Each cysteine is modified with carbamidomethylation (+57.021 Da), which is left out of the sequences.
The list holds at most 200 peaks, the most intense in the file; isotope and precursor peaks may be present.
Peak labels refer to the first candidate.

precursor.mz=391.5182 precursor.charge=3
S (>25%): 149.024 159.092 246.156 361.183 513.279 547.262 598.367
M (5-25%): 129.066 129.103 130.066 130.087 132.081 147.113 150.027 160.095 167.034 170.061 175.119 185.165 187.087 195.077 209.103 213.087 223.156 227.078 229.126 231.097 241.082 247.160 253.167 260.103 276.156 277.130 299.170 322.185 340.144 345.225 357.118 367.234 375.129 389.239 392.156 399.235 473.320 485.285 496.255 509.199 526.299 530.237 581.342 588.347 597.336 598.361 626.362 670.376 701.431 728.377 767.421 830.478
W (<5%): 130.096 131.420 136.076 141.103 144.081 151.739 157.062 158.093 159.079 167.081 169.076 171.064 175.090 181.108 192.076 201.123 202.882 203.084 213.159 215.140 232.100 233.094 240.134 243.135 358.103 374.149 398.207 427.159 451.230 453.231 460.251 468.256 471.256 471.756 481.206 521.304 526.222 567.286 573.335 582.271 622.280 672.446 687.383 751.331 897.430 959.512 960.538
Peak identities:
- 147.11: y1
- 276.16: y2
- 389.24: y3
- 526.30: y4
- 597.34: y5
- 299.17: y5^2
- 728.38: y6
- 129.10: y1-18
- 130.09: y1-17
- 897.43: y7-17
- 241.08: b2-18
- 427.16: b3-18
- 231.10: a2
- 340.14: int MAH
- 451.23: int AHIE
- 453.23: int MAHI
- 526.22: int WMAH
- 159.09: immonium W
- 160.10: immonium W+i
- 232.10: a2+i
Assignment: EEWMAHIEK
Assignment confidence: confident
Chemical formula: C52H77N13O16S; Calculated monoisotopic mass: 1171.5332 Da; Intensity explained: 24%; Backbone bonds with an ion: 6 of 8; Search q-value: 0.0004

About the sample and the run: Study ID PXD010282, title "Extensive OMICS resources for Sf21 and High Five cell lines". The study covers Spodoptera frugiperda and Trichoplusia ni. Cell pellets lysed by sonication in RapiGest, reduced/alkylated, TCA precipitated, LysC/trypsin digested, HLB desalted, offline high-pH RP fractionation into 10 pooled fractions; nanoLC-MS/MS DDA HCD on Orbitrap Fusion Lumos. The sample: strain: High Five; material: cells; extract: tryptic peptides, high pH reversed-phase prefractionated; method: MaxQuant Andromeda peak list, HCD FTMS. The peptides come from proteins digested with trypsin. The software merged each recognised isotope cluster into one peak at charge 1.